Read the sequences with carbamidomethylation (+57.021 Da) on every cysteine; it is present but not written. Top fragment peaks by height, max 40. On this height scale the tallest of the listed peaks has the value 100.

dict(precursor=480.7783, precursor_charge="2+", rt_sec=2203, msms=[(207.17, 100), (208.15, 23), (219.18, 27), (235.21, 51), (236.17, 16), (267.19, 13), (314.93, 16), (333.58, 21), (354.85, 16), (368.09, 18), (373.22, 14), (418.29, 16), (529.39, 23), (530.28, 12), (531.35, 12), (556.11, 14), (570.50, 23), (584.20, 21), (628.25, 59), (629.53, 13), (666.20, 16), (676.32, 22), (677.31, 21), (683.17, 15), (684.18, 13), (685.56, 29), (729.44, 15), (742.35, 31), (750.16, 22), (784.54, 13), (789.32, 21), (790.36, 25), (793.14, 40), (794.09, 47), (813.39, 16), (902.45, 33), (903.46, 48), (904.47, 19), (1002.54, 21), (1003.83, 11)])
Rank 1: FANPIALSK
How sure: confident
Calculated mass: 959.5440 Da
Matched intensity: 17%
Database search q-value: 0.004
Source protein: Two-component system WalR/WalK regulatory protein YycI (yycI, Q45612)
Protein positions: 105-113
Species: Bacillus subtilis
Neutral mass: 959.542 Da
Fragment matches:
y6 628.25
y7 742.35
b2 219.18
y4 418.29
y6 2+ or b3-H2O 314.93
y8 813.39

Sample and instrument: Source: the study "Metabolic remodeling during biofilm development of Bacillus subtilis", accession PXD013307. Sample source (organism): Bacillus subtilis subsp. subtilis NCIB 3610 = ATCC 6051 = DSM 10. Conditions of this sample: strain: NCIB 3610; material: pellicle biofilm cells; time: 28 h. Enzymatic digestion was performed using trypsin. Fragmentation technique: HCD. Expect fragment mass errors of up to 0.5 m/z.